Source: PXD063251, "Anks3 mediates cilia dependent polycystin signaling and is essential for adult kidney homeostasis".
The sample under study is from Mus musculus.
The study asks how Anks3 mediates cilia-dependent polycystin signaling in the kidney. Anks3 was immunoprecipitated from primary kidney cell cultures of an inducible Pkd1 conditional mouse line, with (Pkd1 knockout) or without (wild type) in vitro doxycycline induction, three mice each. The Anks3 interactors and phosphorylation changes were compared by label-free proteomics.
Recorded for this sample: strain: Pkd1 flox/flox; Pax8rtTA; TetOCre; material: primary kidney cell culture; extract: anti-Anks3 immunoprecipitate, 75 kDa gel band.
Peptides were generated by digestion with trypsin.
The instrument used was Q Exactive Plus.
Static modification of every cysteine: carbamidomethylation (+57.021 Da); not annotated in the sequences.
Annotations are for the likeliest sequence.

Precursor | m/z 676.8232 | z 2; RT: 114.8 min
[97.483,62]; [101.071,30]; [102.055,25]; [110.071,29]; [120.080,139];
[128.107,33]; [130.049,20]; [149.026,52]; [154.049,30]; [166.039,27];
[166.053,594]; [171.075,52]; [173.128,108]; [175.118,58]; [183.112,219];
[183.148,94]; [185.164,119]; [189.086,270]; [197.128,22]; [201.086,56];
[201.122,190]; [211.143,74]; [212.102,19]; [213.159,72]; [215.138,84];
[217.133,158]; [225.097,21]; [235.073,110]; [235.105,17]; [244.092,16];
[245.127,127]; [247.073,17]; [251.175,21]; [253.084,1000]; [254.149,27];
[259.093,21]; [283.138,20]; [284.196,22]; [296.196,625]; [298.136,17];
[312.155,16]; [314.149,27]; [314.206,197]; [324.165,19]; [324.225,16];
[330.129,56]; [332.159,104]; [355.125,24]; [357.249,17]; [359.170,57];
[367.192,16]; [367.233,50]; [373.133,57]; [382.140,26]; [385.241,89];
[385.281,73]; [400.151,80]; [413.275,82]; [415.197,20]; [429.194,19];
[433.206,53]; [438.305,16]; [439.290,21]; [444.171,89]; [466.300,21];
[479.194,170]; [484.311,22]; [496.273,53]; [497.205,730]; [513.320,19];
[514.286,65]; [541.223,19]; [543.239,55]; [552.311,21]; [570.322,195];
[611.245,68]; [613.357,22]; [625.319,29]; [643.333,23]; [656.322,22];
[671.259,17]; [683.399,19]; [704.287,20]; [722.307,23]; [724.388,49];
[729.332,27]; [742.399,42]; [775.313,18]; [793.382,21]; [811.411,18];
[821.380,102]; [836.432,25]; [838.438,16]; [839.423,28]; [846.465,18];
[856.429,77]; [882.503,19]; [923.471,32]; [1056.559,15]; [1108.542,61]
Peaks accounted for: 166.05: y1 +M(ox), 253.08: y2 +S, 400.15: y3 +F, 497.21: y4 +P, 611.25: y5 +N, 201.12: b2 +VT, 314.21: b3 +L, 413.28: b4 +V, 484.31: b5 +A, 613.36: b6 +E, 742.40: b7 +E, 856.43: b8 +N, 189.09: y2-CH4SO, 235.07: y2-H2O, 382.14: y3-H2O, 433.21: y4-CH4SO, 479.19: y4-H2O, 183.11: b2-H2O, 296.20: b3-H2O, 466.30: b5-H2O, 724.39: b7-H2O, 838.44: b8-H2O, 839.42: b8-NH3, 173.13: a2, 385.28: a4, 185.16: int. LV-CO, 197.13: int. TL-H2O, 201.09: int. AE, 212.10: int. NP, 213.16: int. LV, 215.14: int. TL, 217.13: int. PF-CO, 235.11: int. FS, 244.09: int. EN, 245.13: int. PF, 259.09: int. EE, 284.20: int. LVA, 314.15: int. PFS-H2O, 330.13: int. AEE, 332.16: int. PFS, 355.13: int. EEN-H2O, 359.17: int. NPF, 373.13: int. EEN, 385.24: int. TLVA, 429.19: int. VAEE, 444.17: int. AEEN, 102.06: imm. E, 120.08: imm. F
Best candidate: VTLVAEENPFSM(ox) (99%)
Mods: oxidation on M12 | Elemental formula: C59H93N13O21S | Monoisotopic mass: 1351.6330 Da | Precursor mass error: -0.8 ppm | Neutral mass: 1351.632 Da | Cleavage: one end was not made by the enzyme | Residues the ladder does not order: V1-T2